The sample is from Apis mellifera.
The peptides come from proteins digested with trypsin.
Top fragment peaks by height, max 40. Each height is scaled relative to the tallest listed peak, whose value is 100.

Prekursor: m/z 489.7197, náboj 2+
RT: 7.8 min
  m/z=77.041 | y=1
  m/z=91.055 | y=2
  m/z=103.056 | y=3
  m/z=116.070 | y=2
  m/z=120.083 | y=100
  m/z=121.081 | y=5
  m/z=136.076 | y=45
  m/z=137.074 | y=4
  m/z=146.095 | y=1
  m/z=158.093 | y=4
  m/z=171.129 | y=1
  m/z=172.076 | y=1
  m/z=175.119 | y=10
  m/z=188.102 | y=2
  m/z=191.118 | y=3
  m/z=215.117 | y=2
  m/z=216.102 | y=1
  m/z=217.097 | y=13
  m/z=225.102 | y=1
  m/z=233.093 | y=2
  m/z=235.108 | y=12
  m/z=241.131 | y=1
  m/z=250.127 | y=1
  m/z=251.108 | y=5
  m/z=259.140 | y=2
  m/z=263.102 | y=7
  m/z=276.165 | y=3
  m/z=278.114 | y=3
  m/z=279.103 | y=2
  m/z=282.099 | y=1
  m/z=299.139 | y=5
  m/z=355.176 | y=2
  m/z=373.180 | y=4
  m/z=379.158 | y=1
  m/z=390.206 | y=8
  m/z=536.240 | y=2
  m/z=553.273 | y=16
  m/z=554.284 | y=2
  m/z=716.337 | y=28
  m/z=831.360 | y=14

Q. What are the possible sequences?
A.
* FDYYNTR (0.99)

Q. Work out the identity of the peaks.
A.
175.119 → y1 +R
276.165 → y2 +T
390.206 → y3 +N
553.273 → y4 +Y
716.337 → y5 +Y
831.360 → y6 +D
263.102 → b2 +FD
158.093 → y1-NH3
259.140 → y2-NH3
373.180 → y3-NH3
536.240 → y4-NH3
235.108 → a2
188.102 → internal NT-CO
216.102 → internal NT
278.114 → internal YN
379.158 → internal YNT
120.083 → imm F
136.076 → imm Y
554.284 → y4 isotope

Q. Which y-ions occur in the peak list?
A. y1, y2, y3, y4, y5 and y6.